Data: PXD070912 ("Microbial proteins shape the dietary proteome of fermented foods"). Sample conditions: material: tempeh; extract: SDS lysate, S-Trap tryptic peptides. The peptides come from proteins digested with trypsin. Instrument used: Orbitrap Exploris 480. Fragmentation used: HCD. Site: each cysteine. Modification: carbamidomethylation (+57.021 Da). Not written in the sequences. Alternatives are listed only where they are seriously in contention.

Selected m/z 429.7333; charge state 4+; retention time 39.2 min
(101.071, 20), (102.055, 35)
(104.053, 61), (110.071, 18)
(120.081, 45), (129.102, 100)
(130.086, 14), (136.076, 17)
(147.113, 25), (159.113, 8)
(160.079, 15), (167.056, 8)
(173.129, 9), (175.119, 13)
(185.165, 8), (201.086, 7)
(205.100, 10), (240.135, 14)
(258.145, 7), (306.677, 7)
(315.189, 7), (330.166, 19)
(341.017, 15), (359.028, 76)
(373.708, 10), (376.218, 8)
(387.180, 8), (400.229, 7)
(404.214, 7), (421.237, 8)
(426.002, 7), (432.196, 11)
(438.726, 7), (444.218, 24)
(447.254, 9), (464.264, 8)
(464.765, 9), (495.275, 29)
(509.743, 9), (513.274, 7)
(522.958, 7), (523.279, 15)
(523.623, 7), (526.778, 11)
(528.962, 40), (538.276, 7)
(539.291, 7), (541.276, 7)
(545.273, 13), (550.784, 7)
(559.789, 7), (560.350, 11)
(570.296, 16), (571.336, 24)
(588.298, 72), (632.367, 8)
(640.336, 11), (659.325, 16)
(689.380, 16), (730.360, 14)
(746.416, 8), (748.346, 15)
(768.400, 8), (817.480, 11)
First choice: MTARDPVQKELATQK (secure, 99%)
PTMs: none | Calculated monoisotopic mass: 1714.9036 Da | Explained intensity: 42% | Cleavages seen: 9 of 14 | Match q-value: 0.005
Ions assigned: 129.102 = y1-H2O; 104.053 = M immonium; 528.962 = y14³⁺; 102.055 = E immonium; 495.275 = y13³⁺; 147.113 = y1; 444.218 = internal-TARD; 571.336 = y10²⁺; 101.071 = Q immonium; 689.380 = y6; 130.086 = y1-NH3; 817.480 = y7; 560.350 = y5; 205.100 = a2; 447.254 = y4; 464.765 = y8-NH3²⁺; 464.264 = y8-H2O²⁺; 376.218 = y3; 258.145 = y2-NH3